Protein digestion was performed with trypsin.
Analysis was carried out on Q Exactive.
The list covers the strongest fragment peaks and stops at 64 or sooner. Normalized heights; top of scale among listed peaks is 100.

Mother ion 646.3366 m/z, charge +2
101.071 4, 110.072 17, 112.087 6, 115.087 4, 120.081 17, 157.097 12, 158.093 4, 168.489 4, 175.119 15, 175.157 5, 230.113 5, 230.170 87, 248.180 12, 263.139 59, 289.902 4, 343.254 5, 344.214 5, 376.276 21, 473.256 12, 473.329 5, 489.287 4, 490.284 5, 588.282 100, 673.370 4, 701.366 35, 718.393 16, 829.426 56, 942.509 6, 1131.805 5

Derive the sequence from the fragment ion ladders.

Precursor: m/z 646.3366; charge: 2+; neutral mass: 1290.659 Da.

b ladder (N-terminus first), start = proton (1.007):
b1 344.214: +343.207 = N with the terminal +229.16
b2 473.256: +129.042 = E
b3 588.282: +115.026 = D
b4 701.366: +113.084 = L/I
b5 829.426: +128.060 = Q
b6 942.509: +113.083 = L/I
What is left from the last b ion to MH+ less water: 331.15 = residues left unassigned

The steps fix (tmt)-NEDLQL[gap 331.15], where a mass stands for residues that they leave open. Mass does not tell L from I, so L stands for either.

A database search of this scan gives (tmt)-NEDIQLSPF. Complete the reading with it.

- SPF: calculated 331.153, observed 331.15
Peptide mass: 1290.666 Da (calculated).

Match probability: 99%
Marked peaks: Q immonium at 101.071; F immonium at 120.081; tag ion at 230.170; y2 at 263.139; b1 at 344.214; b2 at 473.256; b3 at 588.282; a4 at 673.370; b4 at 701.366; b5 at 829.426; b6 at 942.509